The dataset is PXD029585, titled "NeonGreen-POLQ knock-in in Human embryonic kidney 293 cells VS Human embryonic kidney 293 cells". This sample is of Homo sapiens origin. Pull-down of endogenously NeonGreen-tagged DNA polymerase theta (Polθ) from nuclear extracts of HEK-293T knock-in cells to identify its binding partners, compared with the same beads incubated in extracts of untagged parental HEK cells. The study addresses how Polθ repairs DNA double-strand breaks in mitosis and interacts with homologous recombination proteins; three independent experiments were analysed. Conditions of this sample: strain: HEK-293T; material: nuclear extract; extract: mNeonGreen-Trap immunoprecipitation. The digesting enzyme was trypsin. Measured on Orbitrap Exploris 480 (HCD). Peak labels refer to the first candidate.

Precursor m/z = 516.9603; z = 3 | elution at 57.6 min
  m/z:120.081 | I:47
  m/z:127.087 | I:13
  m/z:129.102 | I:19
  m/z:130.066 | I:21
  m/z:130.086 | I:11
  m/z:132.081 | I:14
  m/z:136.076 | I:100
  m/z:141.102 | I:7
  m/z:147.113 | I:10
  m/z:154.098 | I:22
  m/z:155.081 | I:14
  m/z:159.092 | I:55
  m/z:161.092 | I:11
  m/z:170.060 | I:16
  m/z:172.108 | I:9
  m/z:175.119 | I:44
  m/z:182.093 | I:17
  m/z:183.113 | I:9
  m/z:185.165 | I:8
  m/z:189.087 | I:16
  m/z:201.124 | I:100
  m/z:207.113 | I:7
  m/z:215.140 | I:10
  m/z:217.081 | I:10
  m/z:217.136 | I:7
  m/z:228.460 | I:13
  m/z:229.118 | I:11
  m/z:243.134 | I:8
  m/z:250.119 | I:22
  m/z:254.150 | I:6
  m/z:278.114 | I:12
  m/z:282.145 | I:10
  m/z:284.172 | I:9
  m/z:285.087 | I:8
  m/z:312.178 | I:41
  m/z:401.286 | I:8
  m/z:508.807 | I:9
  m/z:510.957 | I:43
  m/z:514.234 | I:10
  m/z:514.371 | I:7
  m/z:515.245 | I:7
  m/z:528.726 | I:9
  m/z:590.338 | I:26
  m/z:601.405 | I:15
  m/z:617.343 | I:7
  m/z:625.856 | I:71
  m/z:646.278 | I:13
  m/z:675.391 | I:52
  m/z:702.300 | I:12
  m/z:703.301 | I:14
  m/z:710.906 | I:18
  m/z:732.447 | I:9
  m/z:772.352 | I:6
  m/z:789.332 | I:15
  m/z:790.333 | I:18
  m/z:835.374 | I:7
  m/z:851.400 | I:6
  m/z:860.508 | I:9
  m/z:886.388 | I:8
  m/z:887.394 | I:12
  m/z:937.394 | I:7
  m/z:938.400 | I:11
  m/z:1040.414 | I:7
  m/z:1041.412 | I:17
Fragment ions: y1+ (175.119), y3+ (401.286), y4+ (514.371), y5+ (601.405), y6+ (732.447), y7+ (860.508), y8++ (508.807), y9++ (590.338), y10++ (625.856), y11++ (675.391), y12++ (710.906), y10-NH3++ (617.343), b2-H2O+ (182.093), b3-NH3+ (282.145), a2+ (172.108), precursor-H2O+++ (510.957), imm. Y (136.076)
Candidate: QAVAYRQMSLLLR
Estimated confidence: 0.99
Mods: none
Precursor mass error: -1.0 ppm
Share of listed intensity explained: 38%
Backbone bonds with an ion: 11 of 12
Protein match: ATP synthase F(1) complex subunit alpha, mitochondrial (ATP5F1A, P25705)
Position in protein: 317-329
Organism: Homo sapiens